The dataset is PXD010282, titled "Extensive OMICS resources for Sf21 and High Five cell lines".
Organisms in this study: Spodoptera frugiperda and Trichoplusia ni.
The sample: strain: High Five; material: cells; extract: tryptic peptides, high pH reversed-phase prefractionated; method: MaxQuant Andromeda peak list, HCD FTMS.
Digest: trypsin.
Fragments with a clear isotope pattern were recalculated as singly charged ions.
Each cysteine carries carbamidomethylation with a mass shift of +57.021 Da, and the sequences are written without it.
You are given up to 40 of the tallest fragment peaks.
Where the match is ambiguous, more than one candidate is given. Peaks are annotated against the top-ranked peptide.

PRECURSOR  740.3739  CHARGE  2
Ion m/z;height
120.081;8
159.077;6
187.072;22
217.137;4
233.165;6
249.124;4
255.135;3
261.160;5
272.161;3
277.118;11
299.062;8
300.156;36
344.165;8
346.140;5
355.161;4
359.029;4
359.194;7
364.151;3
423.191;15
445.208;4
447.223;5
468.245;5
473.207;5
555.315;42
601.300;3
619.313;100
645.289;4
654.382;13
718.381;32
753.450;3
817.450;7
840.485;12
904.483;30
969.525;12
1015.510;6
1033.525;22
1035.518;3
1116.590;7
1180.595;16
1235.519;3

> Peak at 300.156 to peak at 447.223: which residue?
Subtraction gives 147.067, which matches the residue mass of phenylalanine (F) (147.068).

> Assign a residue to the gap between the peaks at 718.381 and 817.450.
Gap of 99.069 observed, consistent with residue mass 99.068 for valine (V).

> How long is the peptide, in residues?
13 residues.

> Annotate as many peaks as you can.
120.081 Imm-F
159.077 a2
187.072 b2
233.165 internal LF-CO
249.124 internal FE-CO
261.160 internal LF
272.161 a3
277.118 internal FE
300.156 b3
344.165 internal PVM(+15.99)
346.140 internal FES-H2O
359.194 y3-CH4SO
364.151 internal FES
423.191 y3
447.223 b4
473.207 internal PVM(+15.99)E
555.315 y5-CH4SO
601.300 y5-H2O
619.313 y5
645.289 b6-H2O
654.382 y6-CH4SO
718.381 y6
753.450 y7-CH4SO
817.450 y7
840.485 y8-CH4SO
904.483 y8
969.525 y9-CH4SO
1015.510 y9-H2O
1033.525 y9
1116.590 y10-CH4SO
1180.595 y10

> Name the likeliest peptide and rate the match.
DALFESVVPVM(+15.99)EK - very high, 99%

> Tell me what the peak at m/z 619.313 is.
m/z 619.313 is y5: the last 5 residues (PVMEK), charge 1+.

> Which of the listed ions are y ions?
y3, y5, y6, y7, y8, y9 and y10.

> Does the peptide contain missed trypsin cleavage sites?
Zero missed sites.

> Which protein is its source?
Enhancer of mRNA-decapping protein 4 isoform X1 (LOC113501101, A0A7E5WB31, Trichoplusia ni), residues 1069 to 1081.